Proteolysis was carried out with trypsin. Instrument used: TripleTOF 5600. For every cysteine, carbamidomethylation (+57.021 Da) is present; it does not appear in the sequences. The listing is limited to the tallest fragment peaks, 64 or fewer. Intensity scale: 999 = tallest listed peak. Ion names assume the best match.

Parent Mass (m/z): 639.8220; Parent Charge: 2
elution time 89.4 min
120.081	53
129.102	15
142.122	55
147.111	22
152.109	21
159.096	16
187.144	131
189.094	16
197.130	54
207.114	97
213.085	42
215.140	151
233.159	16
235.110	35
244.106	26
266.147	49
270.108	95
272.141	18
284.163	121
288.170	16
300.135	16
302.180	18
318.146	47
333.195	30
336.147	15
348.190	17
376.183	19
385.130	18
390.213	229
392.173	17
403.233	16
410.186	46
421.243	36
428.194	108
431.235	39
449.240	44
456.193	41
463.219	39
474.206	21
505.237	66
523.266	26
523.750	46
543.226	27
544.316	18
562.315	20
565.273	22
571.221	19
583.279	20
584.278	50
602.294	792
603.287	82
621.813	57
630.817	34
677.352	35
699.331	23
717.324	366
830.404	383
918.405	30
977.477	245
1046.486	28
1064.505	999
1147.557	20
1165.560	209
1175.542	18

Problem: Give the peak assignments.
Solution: 147.111 is y1, 333.195 is y2, 390.213 is y3, 505.237 is y4, 602.294 is y5, 717.324 is y6, 830.404 is y7, 977.477 is y8, 1064.505 is y9, 1165.560 is y10, 583.279 is y10++, 215.140 is b2, 449.240 is b4, 562.315 is b5, 677.352 is b6, 129.102 is y1-H2O, 584.278 is y5-H2O, 1046.486 is y9-H2O, 523.750 is y9-H2O++, 1147.557 is y10-H2O, 197.130 is b2-H2O, 284.163 is b3-H2O, 431.235 is b4-H2O, 544.316 is b5-H2O, 187.144 is a2, 421.243 is a4, 630.817 is parent-H2O++, 207.114 is int(SF-CO), 213.085 is int(DP), 235.110 is int(SF), 270.108 is int(PDG), 348.190 is int(SFL), 463.219 is int(SFLD), 120.081 is imm. F

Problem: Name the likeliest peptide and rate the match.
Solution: ITSFLDPDGWK
How sure: near certain, 99%

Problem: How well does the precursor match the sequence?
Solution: Expected m/z 639.8219; deviation +0.2 ppm.